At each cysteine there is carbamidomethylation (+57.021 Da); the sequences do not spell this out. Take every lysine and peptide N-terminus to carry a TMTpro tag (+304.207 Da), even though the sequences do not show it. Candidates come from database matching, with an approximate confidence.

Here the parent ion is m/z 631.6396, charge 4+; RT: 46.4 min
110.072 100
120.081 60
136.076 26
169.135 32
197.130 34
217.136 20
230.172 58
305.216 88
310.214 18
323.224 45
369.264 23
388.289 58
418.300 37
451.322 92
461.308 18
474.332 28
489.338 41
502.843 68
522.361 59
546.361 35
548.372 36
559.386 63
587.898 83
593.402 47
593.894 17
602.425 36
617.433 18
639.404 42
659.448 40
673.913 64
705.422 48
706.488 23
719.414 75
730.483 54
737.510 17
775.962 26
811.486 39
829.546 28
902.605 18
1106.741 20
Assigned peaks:
451.322: y1
522.361: y2
593.402: y3
706.488: y4
902.605: y6
737.510: b1
369.264: b1(2+)
474.332: b3(2+)
502.843: b4(2+)
559.386: b5(2+)
639.404: b6(2+)
719.414: b7(2+)
775.962: b8(2+)
811.486: b9(2+)
310.214: internal PVL
305.216: tag ion
Match: KPIGLCCIAPVLAAK
Estimated confidence: secure, 99%
Next best: -
Modified residues: only the fixed ones
Monoisotopic mass: 2522.5262 Da
Mass error: +1.2 ppm
Intensity explained: 42%
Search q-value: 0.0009
Species: Mus musculus
Measured neutral mass: 2522.529 Da
Residues whose order the peaks leave open: P2-I3, P10-V11

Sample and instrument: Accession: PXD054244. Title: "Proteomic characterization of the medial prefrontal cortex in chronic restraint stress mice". The origin of the sample is Mus musculus. Sample conditions: material: medial prefrontal cortex. The proteins were cleaved with trypsin. Mass spectrometer: Orbitrap Fusion Lumos.